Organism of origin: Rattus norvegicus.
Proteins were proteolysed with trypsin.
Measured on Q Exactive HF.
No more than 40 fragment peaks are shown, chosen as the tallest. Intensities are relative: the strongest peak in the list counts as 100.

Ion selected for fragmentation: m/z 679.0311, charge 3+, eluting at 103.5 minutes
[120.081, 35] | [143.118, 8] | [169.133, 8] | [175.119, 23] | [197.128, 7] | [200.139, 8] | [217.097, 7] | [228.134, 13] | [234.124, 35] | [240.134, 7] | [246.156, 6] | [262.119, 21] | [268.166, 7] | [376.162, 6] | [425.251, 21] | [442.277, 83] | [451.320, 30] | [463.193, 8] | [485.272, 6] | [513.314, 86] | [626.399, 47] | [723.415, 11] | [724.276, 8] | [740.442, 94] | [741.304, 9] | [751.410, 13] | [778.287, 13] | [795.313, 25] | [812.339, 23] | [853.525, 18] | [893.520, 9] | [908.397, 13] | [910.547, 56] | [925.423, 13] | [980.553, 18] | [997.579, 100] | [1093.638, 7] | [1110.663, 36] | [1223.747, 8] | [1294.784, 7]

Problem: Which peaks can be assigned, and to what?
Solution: [(175.119, "y_1"), (246.156, "y_2"), (442.277, "y_4"), (513.314, "y_5"), (626.399, "y_6"), (740.442, "y_7"), (853.525, "y_8"), (910.547, "y_9"), (997.579, "y_10"), (1110.663, "y_11"), (1223.747, "y_12"), (1294.784, "y_13"), (262.119, "b_2"), (376.162, "b_3"), (463.193, "b_4"), (741.304, "b_6"), (812.339, "b_7"), (925.423, "b_8"), (425.251, "y_4-NH3"), (723.415, "y_7-NH3"), (893.520, "y_9-NH3"), (980.553, "y_10-NH3"), (1093.638, "y_11-NH3"), (724.276, "b_6-NH3"), (795.313, "b_7-NH3"), (908.397, "b_8-NH3"), (234.124, "a_2"), (169.133, "internal PV-CO"), (197.128, "internal PV"), (200.139, "internal LN-CO"), (228.134, "internal LN"), (268.166, "internal APV"), (120.081, "immonium F")]

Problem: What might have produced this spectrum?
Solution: NFNSMFAIISGLNLAPVAR
Estimated probability: 99%

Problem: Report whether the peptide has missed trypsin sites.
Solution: No, none.

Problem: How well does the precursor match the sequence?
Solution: m/z calculated: 679.0313. Resulting error: -0.3 ppm.

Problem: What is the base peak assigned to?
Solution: What appears at m/z 997.579 is y_10, namely the last 10 residues (SGLNLAPVAR), charge 1+.

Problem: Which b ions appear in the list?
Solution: b2, b3, b4, b6, b7 and b8.